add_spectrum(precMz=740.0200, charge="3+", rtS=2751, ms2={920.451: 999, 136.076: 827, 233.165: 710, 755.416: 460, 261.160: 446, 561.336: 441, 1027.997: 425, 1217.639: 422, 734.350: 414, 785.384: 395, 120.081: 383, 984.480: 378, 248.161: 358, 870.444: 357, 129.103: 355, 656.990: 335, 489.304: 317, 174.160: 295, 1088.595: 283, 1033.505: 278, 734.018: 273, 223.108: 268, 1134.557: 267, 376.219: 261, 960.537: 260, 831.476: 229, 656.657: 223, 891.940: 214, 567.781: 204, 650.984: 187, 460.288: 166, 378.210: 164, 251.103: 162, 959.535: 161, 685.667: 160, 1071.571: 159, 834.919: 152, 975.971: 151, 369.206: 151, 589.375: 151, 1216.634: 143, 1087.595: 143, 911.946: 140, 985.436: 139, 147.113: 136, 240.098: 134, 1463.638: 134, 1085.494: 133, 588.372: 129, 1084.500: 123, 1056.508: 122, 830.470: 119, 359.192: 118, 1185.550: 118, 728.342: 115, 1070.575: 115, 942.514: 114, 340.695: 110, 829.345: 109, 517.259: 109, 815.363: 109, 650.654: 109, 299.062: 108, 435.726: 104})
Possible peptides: unknown
Neutral mass: 2217.038 Da

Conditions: Cleaved with trypsin. Instrument of acquisition: Q Exactive HF.